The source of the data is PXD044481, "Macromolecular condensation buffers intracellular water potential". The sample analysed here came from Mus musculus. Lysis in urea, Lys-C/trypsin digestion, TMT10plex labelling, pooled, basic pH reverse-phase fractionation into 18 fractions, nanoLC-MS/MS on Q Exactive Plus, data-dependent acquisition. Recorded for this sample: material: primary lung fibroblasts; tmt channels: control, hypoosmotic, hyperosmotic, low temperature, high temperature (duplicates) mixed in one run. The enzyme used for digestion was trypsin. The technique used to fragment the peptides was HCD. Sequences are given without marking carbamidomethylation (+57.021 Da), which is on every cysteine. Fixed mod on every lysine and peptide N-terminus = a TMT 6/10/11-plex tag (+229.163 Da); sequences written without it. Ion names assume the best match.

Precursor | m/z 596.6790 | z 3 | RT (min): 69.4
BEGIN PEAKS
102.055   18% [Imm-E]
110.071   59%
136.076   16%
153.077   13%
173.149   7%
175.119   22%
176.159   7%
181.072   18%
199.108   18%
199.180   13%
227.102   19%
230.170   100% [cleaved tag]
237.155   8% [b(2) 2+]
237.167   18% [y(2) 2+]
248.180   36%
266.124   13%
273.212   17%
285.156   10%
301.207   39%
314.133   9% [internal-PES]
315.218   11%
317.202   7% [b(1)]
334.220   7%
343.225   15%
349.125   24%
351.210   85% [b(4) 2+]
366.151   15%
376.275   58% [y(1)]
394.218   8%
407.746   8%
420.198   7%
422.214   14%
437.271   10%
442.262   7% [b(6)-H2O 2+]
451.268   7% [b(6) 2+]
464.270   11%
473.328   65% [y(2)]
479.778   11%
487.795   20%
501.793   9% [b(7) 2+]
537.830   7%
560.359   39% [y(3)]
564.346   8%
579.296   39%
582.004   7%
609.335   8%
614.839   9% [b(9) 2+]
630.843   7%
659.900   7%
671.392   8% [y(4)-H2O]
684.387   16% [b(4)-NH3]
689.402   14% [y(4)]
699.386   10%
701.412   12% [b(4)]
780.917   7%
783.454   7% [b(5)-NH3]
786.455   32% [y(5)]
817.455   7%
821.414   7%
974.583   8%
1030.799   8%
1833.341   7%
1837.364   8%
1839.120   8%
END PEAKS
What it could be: {"SRLDVTTPESPK": "99%"}
Modified residues: only the fixed ones; Calculated monoisotopic mass: 1787.0195 Da; Error: -2.4 ppm; Explained intensity: 46%; Backbone bonds with an ion: 9 of 11; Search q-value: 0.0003; Protein: Protein spire homolog 1 (Spire1, D3YTL8); Neutral mass: 1787.015 Da; Residues whose order the peaks leave open: L3-D4, V5-T6